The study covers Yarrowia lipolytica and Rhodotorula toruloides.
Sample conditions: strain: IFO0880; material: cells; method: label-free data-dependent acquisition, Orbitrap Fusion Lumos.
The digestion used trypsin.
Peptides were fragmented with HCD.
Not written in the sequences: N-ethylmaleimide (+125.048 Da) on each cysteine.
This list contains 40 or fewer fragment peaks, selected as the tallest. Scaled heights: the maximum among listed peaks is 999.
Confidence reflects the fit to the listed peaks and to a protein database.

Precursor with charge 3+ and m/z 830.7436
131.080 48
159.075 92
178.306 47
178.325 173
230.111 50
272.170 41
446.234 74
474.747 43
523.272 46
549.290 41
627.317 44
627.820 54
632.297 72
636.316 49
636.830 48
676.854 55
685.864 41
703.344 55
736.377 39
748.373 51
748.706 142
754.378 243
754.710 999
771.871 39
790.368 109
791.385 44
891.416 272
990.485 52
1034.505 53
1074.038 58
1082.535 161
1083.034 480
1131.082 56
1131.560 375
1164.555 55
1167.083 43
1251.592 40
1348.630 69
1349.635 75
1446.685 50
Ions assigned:
- a2, 131.080
- b2, 159.075
- b3, 230.111
- y4, 446.234
- b10++, 474.747
- b11++, 523.272
- y6, 632.297
- y7, 703.344
- b8-H2O, 736.377
- b8, 754.378
- y16++, 771.871
- y8, 790.368
- y9, 891.416
- y10, 990.485
- y22-NH3++, 1074.038
- y22++, 1082.535
- y12, 1164.555
- y13, 1251.592
- y14, 1348.630
- y14 iso1, 1349.635
Matches:
1) SAAPPSSRPPPPPSSSVTSAADEAAR (near certain, 99%)
PTMs: none; Elemental formula: C104H168N32O39; Theoretical neutral mass: 2489.2146 Da; Precursor mass error: -2.3 ppm; Backbone bonds with an ion: 15 of 25; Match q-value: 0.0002; Protein's organism: Rhodotorula toruloides; Precursor neutral mass: 2489.209 Da